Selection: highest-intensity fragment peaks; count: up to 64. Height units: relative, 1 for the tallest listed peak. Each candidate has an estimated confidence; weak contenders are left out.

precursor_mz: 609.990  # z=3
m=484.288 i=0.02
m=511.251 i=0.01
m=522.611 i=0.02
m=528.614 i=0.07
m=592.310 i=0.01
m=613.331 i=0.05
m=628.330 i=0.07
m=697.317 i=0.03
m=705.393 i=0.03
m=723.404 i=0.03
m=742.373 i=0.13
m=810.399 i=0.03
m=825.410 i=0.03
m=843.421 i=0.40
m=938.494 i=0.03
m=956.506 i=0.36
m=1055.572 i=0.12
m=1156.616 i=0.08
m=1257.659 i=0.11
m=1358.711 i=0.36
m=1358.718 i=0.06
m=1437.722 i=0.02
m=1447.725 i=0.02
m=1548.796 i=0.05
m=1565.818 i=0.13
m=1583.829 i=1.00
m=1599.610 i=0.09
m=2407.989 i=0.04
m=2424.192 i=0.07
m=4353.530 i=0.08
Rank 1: MIPQTTTVLTEESHLK 0.99
Mods: none
Molecular formula: C79H134N20O27S
Calculated mass: 1826.9448 Da
Explained intensity: 75%
Protein match: Probable transcriptional regulatory protein CD630_07950 (CD630_07950, Q189Y9)
Organism: Clostridioides difficile
Neutral mass: 1826.948 Da
Residues whose order the peaks leave open: M1-I2, P3-Q4, S13-K16
Marked peaks:
y4: 484.288
y5: 613.331
y6: 742.373
y7: 843.421
y8: 956.506
y9: 1055.572
y10: 1156.616
y11: 1257.659
y12: 1358.718
y14: 1583.829
y14(3+): 528.614
y7-H2O: 825.410
y8-H2O: 938.494
y14-H2O: 1565.818
int. PQTTTV: 628.330

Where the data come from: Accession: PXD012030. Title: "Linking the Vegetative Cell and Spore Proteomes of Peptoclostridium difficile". Organism(s): Clostridioides difficile 630. Conditions of this sample: strain: 630; method: 15N metabolic labelling; ZIC-HILIC fractionation; nanoLC FT-ICR MS/MS. For digestion, trypsin was used.